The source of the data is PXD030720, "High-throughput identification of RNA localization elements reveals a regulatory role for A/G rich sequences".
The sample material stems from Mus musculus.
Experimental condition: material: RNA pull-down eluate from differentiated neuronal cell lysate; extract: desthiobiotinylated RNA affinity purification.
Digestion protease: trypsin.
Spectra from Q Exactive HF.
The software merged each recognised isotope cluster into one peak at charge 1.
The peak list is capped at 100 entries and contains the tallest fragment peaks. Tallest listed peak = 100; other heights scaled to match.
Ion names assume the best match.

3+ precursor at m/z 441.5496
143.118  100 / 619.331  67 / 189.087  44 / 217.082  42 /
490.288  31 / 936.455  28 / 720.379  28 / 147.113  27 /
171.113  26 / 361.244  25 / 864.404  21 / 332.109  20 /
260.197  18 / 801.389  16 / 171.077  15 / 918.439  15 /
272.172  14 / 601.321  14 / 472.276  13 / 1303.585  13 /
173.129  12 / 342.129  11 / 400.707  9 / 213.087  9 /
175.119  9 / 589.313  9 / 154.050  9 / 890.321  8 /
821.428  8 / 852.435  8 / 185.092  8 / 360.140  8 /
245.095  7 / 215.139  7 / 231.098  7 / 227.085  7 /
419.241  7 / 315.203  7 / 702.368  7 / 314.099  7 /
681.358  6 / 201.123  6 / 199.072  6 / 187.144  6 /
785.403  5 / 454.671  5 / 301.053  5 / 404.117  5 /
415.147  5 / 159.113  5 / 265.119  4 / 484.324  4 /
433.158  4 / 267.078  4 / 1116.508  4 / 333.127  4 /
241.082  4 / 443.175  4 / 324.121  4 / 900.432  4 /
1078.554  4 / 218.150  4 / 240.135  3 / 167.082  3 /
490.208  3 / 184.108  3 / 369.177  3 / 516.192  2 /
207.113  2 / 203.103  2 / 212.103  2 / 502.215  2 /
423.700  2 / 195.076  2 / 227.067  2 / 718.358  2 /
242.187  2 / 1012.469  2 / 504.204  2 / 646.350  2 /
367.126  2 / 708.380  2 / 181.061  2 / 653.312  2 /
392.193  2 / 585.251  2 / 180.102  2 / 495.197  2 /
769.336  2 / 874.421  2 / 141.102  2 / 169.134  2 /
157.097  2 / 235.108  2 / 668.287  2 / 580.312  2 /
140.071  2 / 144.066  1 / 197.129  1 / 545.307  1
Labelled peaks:
143.118,a2
147.113,y1
171.113,b2
173.129,int(LS-CO)
185.092,int(TT-H2O)
187.144,int(TL-CO)
189.087,int(SE-CO)
197.129,int(TL-H2O)
199.072,int(SE-H2O)
201.123,int(LS)
203.103,int(TT)
213.087,int(TE-H2O)
215.139,int(TL)
217.082,int(SE)
231.098,int(TE)
240.135,b3-H2O
242.187,y2-H2O
260.197,y2
314.099,int(SED-H2O)
332.109,int(SED)
342.129,int(TEE-H2O)
360.140,int(TEE)
361.244,y3
369.177,b4-H2O
433.158,int(SEDT)
472.276,y4-H2O
490.288,y4
502.215,b5
585.251,b6-H2O
601.321,y5-H2O
619.331,y5
702.368,y6-H2O
720.379,y6
821.428,y7
918.439,y8-H2O
936.455,y8
Putative peptide: GLSEDTTEETLK - firm
PTMs: none
Molecular formula: C54H91N13O25
Theoretical neutral mass: 1321.6249 Da
Explained intensity: 67%
Bonds covered: 9 of 11
Protein: Nucleolin (Ncl, P09405)
Residues: 575-586
Precursor neutral mass: 1321.627 Da
Order not fixed by the main ion series: G1-L2, S3-E4